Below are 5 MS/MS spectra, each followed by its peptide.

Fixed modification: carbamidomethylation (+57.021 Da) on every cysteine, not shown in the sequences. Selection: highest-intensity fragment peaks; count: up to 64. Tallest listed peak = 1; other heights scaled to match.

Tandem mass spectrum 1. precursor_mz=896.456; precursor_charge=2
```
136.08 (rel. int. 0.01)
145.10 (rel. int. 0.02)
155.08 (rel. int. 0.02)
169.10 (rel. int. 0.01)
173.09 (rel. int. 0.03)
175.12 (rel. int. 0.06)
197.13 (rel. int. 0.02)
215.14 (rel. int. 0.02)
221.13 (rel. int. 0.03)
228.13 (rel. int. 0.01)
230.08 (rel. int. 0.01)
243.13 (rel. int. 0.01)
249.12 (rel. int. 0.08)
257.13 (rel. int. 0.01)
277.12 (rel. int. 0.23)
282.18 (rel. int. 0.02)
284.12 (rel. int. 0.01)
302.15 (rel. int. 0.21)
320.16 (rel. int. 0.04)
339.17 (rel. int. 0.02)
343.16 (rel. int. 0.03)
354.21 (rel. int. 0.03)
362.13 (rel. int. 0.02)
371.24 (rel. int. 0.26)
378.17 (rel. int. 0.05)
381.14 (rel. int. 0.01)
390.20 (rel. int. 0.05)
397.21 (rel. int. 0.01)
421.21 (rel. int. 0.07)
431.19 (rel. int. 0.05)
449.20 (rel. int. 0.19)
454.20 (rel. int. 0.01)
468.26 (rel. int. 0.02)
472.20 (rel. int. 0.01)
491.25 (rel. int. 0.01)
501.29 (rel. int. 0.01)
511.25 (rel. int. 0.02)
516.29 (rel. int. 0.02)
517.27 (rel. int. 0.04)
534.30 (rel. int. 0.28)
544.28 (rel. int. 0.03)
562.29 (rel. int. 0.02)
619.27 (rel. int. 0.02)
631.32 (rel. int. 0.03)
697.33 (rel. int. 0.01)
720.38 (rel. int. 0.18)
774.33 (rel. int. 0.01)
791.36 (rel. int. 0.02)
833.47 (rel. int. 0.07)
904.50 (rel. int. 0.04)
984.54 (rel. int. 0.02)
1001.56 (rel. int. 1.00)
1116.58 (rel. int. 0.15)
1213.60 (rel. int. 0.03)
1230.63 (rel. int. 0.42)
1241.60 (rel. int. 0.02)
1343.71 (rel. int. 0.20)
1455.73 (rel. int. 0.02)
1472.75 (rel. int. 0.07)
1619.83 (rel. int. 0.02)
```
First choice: ATFEINDPALWYPVR
Assignment confidence: 99%
Modified residues: none
Formula: C85H122N20O23
Residues the ladder does not order: A1-T2, P13-V14
Peaks accounted for:
Imm-Y: 136.08
a(2): 145.10
b(2)-18: 155.08
internal-PA: 169.10
b(2): 173.09
y(1): 175.12
internal-PV: 197.13
internal-EI-28: 215.14
internal-TF-28: 221.13
internal-IN: 228.13
internal-ND: 230.08
internal-EI: 243.13
internal-TF: 249.12
internal-FE: 277.12
internal-PAL: 282.18
internal-DPA: 284.12
b(3)-18: 302.15
b(3): 320.16
internal-IND: 343.16
y(3)-17: 354.21
y(3): 371.24
internal-TFE: 378.17
internal-FEI: 390.20
internal-DPAL: 397.21
a(4): 421.21
b(4)-18: 431.19
b(4): 449.20
internal-PALW: 468.26
internal-EIND: 472.20
internal-TFEI: 491.25
y(4)-18: 516.29
y(4)-17: 517.27
y(4): 534.30
b(5)-18: 544.28
b(5): 562.29
internal-PALWY: 631.32
y(5): 720.38
b(7)-17: 774.33
b(7): 791.36
y(6): 833.47
y(7): 904.50
y(8): 1001.56
y(9): 1116.58
y(10)-17: 1213.60
y(10): 1230.63
y(11): 1343.71
y(12)-17: 1455.73
y(12): 1472.75
y(13): 1619.83

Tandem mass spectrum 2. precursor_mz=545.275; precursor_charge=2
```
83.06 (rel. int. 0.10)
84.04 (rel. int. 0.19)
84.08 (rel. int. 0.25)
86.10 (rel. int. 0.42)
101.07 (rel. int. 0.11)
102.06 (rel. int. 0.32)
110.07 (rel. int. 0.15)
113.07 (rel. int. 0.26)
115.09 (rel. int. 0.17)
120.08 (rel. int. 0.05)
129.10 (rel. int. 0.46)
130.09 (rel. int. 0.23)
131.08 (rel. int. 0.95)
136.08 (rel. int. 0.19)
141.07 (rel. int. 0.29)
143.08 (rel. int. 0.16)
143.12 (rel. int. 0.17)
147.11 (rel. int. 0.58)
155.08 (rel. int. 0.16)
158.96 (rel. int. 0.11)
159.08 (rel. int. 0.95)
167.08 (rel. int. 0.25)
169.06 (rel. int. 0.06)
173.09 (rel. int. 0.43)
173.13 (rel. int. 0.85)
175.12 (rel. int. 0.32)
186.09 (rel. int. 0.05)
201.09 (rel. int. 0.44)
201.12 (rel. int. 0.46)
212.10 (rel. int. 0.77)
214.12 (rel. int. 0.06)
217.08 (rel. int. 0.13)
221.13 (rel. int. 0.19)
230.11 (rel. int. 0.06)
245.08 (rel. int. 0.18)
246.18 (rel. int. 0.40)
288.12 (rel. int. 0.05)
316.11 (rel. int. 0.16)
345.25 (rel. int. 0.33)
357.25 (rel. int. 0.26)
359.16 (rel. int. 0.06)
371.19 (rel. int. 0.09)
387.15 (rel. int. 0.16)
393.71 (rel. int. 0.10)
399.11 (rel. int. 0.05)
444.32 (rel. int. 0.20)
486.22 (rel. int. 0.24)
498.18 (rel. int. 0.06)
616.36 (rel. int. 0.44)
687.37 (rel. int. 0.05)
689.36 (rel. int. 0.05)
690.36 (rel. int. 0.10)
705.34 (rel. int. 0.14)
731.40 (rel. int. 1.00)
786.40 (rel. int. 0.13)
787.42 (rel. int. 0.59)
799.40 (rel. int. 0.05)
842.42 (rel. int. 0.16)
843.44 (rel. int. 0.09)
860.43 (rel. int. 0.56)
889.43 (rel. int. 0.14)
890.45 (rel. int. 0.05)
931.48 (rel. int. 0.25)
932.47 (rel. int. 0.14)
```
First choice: ASAEDGDVVVK
Assignment confidence: 99%
Modified residues: none
Formula: C45H76N12O19
Source protein: Peroxisomal hydratase-dehydrogenase-epimerase (BJF96_g2464, A0A2J8FHK8)
Residues the ladder does not order: A1-S2, G6-D7
Peaks accounted for:
Imm-E-18: 84.04
Imm-K-17: 84.08
Imm-E: 102.06
y(1)-18: 129.10
y(1)-17: 130.09
a(2): 131.08
b(2)-18: 141.07
y(1): 147.11
b(2): 159.08
internal-AE-28: 173.09
internal-AE: 201.09
b(3)-18: 212.10
internal-ED-28: 217.08
b(3): 230.11
internal-ED: 245.08
y(2): 246.18
internal-SAE: 288.12
internal-AED: 316.11
y(3): 345.25
b(4): 359.16
internal-DGDV: 387.15
y(4): 444.32
y(6): 616.36
y(7): 731.40
y(8)-18: 842.42
y(8): 860.43
y(9): 931.48

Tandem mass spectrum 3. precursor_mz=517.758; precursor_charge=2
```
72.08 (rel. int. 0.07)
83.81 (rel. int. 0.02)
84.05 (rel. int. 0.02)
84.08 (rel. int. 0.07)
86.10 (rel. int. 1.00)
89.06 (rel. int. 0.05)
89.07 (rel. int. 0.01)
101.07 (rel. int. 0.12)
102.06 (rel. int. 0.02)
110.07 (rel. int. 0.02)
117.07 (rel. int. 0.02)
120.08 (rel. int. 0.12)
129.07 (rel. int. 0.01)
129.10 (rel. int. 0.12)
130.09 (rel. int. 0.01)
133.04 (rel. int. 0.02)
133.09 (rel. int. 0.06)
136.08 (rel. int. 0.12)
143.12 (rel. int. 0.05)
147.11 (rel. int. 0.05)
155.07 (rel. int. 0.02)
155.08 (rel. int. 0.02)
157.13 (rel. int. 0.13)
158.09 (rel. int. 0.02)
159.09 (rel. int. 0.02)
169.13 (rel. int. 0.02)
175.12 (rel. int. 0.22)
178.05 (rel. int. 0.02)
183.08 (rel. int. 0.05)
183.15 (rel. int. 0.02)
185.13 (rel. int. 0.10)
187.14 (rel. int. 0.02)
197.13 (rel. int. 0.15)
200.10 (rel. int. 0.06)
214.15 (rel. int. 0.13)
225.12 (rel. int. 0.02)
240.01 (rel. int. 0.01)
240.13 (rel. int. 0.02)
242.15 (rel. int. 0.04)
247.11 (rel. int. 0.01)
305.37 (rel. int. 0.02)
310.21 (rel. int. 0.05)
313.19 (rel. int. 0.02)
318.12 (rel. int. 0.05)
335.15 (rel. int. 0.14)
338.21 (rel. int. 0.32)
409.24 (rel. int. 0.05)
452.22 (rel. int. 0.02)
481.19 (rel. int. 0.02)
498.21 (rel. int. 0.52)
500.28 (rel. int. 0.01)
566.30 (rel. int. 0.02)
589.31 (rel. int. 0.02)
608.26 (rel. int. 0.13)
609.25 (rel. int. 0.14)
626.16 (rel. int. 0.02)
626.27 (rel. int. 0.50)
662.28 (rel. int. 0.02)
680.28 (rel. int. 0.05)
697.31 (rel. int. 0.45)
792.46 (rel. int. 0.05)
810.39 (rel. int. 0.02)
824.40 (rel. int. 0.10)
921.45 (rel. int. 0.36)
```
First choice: [Gln->pyro-Glu]-QILAQYCR
Assignment confidence: 99%
Modified residues: cyclisation to pyroglutamate on the N-terminus
Formula: C45H71N13O13S
Source protein: Uncharacterized protein (BJF96_g3216, A0A2J8F4F9)
Residues the ladder does not order: Q1-I2
Peaks accounted for:
a(1): 84.05
Imm-L/I: 86.10
Imm-Q: 101.07
Imm-C(cam): 133.04
Imm-Y: 136.08
internal-LA-28: 157.13
y(1)-17: 158.09
y(1): 175.12
internal-LA: 185.13
a(2): 197.13
internal-AQ: 200.10
b(2): 225.12
a(3): 310.21
internal-LAQ: 313.19
y(2)-17: 318.12
y(2): 335.15
b(3): 338.21
b(4): 409.24
y(3)-17: 481.19
y(3): 498.21
y(4)-18: 608.26
y(4)-17: 609.25
y(4): 626.27
y(5)-17: 680.28
y(5): 697.31
y(6): 810.39

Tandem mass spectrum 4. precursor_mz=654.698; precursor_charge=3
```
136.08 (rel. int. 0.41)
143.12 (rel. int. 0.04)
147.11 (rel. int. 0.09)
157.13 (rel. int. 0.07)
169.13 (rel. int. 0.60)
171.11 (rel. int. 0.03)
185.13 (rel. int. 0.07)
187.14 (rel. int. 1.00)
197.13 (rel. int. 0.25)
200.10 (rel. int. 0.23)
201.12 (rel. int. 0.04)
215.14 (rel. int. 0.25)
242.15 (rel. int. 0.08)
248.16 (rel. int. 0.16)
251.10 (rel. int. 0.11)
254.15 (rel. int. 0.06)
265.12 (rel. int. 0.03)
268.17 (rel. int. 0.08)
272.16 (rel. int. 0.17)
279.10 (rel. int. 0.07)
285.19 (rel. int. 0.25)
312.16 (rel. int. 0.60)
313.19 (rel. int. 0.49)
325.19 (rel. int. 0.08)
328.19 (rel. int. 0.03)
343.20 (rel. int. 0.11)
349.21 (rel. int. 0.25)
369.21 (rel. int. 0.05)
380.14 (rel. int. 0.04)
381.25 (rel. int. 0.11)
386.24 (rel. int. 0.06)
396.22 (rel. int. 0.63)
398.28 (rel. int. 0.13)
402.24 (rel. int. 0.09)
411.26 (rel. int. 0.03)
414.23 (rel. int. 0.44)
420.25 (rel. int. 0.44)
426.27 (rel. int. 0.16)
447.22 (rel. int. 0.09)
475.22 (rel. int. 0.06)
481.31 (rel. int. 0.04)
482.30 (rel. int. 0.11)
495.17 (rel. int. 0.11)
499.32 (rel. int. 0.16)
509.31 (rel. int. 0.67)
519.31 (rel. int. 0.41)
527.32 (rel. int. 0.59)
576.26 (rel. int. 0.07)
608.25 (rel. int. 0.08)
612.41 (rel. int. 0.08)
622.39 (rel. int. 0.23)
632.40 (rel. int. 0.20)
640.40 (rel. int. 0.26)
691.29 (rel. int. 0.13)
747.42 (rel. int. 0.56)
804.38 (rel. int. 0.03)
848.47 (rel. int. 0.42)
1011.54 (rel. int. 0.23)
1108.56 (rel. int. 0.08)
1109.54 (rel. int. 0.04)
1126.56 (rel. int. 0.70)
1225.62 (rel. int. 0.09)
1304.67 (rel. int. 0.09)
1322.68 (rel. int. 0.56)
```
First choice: TLGAAIIPVDYTDIVATTK
Assignment confidence: 99%
Modified residues: none
Formula: C89H148N20O29
Source protein: NmrA-like domain-containing protein (BJF96_g10301, A0AA44W7I1)
Residues the ladder does not order: T1-L2, P8-V9
Peaks accounted for:
Imm-Y: 136.08
internal-LG-28: 143.12
y(1): 147.11
internal-AI-28: 157.13
internal-LG: 171.11
internal-AI: 185.13
a(2): 187.14
b(2)-18: 197.13
internal-GAA: 200.10
b(2): 215.14
internal-LGA: 242.15
y(2): 248.16
internal-DY-28: 251.10
b(3)-18: 254.15
internal-YT: 265.12
b(3): 272.16
internal-DY: 279.10
internal-PVD: 312.16
internal-LGAA: 313.19
b(4)-18: 325.19
internal-DIV: 328.19
b(4): 343.20
y(3): 349.21
internal-DYT: 380.14
a(5): 386.24
b(5)-18: 396.22
y(4)-18: 402.24
b(5): 414.23
y(4): 420.25
internal-PVDY: 475.22
internal-DYTD: 495.17
a(6): 499.32
b(6)-18: 509.31
y(5): 519.31
b(6): 527.32
internal-PVDYT: 576.26
a(7): 612.41
b(7)-18: 622.39
y(6): 632.40
b(7): 640.40
internal-PVDYTD: 691.29
y(7): 747.42
y(8): 848.47
y(9): 1011.54
y(10)-18: 1108.56
y(10)-17: 1109.54
y(10): 1126.56
y(12)-18: 1304.67
y(12): 1322.68

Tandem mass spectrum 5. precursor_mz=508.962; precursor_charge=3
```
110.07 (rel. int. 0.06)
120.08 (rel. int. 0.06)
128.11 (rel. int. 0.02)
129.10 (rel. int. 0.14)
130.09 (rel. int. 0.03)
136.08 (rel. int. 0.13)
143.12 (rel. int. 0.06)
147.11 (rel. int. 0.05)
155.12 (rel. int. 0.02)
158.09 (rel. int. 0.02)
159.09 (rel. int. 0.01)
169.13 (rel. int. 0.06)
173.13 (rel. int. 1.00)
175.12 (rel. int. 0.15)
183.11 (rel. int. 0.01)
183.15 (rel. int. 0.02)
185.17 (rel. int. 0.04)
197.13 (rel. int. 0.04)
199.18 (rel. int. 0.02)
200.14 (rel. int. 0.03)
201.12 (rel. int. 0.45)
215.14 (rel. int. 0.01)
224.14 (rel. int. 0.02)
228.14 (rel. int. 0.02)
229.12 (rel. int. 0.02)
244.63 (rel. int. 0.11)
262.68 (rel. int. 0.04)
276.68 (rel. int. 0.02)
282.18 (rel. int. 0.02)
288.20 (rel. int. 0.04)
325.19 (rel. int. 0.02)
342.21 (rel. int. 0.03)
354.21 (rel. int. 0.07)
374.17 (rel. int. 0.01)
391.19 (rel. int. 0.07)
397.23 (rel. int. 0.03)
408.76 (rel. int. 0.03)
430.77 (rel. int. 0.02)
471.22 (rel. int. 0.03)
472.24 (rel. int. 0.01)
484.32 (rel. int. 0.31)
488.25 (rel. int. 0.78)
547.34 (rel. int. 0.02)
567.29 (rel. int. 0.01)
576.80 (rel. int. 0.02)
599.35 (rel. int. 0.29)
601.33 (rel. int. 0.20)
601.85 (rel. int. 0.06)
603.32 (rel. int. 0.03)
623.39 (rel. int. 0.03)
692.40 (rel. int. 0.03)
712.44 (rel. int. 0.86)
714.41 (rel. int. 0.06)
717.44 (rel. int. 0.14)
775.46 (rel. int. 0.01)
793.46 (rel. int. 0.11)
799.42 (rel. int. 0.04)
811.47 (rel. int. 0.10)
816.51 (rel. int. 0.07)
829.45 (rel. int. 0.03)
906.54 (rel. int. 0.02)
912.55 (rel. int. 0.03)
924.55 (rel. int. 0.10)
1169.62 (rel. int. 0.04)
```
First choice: KVNPIASTLIPSER
Assignment confidence: 99%
Modified residues: none
Formula: C67H117N19O21
Source protein: Chalcone isomerase domain-containing protein (BJF96_g6485, A0A2J8ETB1)
Residues the ladder does not order: K1-N3, P4-I5, S7-T8, S12-E13
Peaks accounted for:
y(1)-17: 158.09
y(1): 175.12
y(4)(2+): 244.63
b(5)(2+): 276.68
internal-PIA: 282.18
b(3)-17: 325.19
b(3): 342.21
y(3)-17: 374.17
y(3): 391.19
b(8)-18(2+): 397.23
y(4)-17: 471.22
y(4): 488.25
y(5): 601.33
b(6): 623.39
b(7)-18: 692.40
y(6): 714.41
b(8)-18: 793.46
b(8): 811.47
b(9)-18: 906.54
b(9): 924.55

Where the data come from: The sample was prepared from Verticillium dahliae JR2. The peptides come from proteins digested with trypsin. Which instrument? Q Exactive HF. Where isotope peaks gave a fragment's charge, it was converted to its singly charged m/z.